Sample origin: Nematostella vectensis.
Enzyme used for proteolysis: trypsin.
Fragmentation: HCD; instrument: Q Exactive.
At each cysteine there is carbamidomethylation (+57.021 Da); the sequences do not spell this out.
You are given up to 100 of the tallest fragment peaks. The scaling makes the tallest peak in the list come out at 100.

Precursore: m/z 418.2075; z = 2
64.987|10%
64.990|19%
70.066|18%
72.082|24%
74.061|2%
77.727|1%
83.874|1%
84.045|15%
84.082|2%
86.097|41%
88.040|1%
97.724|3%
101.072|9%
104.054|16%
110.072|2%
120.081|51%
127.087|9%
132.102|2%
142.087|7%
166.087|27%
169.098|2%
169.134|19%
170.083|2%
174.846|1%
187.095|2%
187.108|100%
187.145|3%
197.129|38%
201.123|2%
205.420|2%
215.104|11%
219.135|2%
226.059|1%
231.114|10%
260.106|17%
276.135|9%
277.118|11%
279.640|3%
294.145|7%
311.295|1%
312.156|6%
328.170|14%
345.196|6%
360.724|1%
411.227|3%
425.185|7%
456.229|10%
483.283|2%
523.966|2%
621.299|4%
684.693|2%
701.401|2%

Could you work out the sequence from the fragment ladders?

The precursor at m/z 418.2075 with charge 2+ has a neutral mass of 834.400 Da.

Reading from the C-terminal end, the y series starts at water plus a proton (19.018):
y1 166.087: +147.069 = F
y2 294.145: +128.058 = Q
y3 425.185: +131.040 = M
y5 621.299: +196.114 = possibly P + V (order not shown)
Last y -> MH+ (whole peptide): 214.11 = possibly D + V (order not shown)

Beginning at a proton (1.007), read the b ions from the N-terminus:
b2 215.104: +214.097 = possibly D + V (order not shown)
b3 312.156: +97.052 = P
b4 411.227: +99.071 = V
Last b ion to MH+ minus water: 406.17 = residues left unassigned

From these steps alone: [gap 214.097]PVMQF.

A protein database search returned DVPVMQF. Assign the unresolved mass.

DV weighs 214.095, for the gap of 214.097.
Total: 834.395 Da calculated, 834.400 Da from the precursor.

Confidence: 95%
Marked peaks: 70.066: immonium P, 72.082: immonium V, 84.045: immonium Q-NH3, 88.040: a1, 101.072: immonium Q, 104.054: immonium M, 120.081: immonium F, 166.087: y1, 169.134: internal VP-CO, 187.108: a2, 197.129: internal VP, 215.104: b2, 260.106: internal MQ, 276.135: y2-H2O, 277.118: y2-NH3, 294.145: y2, 312.156: b3, 328.170: internal PVM, 411.227: b4, 425.185: y3, 456.229: internal PVMQ, 621.299: y5